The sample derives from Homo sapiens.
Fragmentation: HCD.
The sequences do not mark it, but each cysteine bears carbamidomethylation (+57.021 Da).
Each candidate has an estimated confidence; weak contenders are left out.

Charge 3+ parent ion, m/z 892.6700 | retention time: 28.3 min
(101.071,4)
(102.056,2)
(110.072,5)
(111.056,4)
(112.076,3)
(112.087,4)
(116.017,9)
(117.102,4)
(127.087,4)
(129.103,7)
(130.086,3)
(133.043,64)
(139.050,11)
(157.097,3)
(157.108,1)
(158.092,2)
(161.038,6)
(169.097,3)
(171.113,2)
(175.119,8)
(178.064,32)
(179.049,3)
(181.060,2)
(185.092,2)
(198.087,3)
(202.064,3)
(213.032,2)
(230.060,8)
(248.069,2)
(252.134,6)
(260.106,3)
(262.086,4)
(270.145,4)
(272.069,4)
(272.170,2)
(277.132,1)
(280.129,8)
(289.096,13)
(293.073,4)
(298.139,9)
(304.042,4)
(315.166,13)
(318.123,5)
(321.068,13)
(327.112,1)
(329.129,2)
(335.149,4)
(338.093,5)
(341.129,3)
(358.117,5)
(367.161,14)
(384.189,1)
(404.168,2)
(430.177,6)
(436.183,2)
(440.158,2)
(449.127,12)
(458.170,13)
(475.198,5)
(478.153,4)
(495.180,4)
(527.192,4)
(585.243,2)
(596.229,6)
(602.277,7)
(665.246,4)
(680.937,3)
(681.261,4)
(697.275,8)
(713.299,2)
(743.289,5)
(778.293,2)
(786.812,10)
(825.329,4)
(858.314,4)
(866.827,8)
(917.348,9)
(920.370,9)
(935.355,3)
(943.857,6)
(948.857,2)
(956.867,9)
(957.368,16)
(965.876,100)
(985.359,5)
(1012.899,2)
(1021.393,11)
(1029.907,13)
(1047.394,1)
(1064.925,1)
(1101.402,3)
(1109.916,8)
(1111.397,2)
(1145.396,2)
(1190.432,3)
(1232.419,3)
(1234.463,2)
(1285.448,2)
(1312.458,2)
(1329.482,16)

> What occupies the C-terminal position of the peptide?
Arginine, symbol R.

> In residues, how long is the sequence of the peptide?
It contains 21 residues.

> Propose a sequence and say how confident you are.
(pyro)-QSVCCQPTCSRPSCCQTTCCR
Confidence: 99%

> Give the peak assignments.
965.876 (y15++) | 133.043 (immonium C(cam)) | 957.368 (y15-NH3++) | 1329.482 (y10) | 289.096 (int(CQ)) | 458.170 (b4) | 1029.907 (y16++) | 321.068 (int(CC)) | 449.127 (int(CCQ)) | 1021.393 (y16-NH3++) | 786.812 (y12++) | 298.139 (b3) | 917.348 (y14++) | 956.867 (y15-H2O++) | 280.129 (b3-H2O) | 1109.916 (y17++) | 866.827 (y13++) | 697.275 (y5) | 175.119 (y1) | 230.060 (int(CS-H2O)) | 596.229 (y4) | 430.177 (a4) | 318.123 (y2-NH3) | 743.289 (y11++) | 985.359 (y7) | 270.145 (a3) | 101.071 (immonium Q) | 665.246 (y10++) | 478.153 (y3-NH3) | 335.149 (y2) | 293.073 (int(CC-CO)) | 495.180 (y3) | 825.329 (y6) | 262.086 (int(TC)) | 112.087 (immonium R-NH3) | 858.314 (y13-NH3++) | 260.106 (int(VC)) | 1101.402 (y17-NH3++) | 157.097 (int(PS-CO)) | 1232.419 (y9) | 440.158 (b4-H2O) | 404.168 (y6-H2O++) | 158.092 (y1-NH3) | 248.069 (int(CS)) | 1145.396 (y8) | 1312.458 (y10-NH3) | 181.060 (b2-H2O) | 778.293 (y12-NH3++) | 185.092 (int(PS)) | 157.108 (y1-H2O)

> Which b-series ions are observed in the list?
b3 and b4.

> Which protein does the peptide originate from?
Keratin-associated protein 4-9 (KRTAP4-9, Q9BYQ8), residues 56 to 76.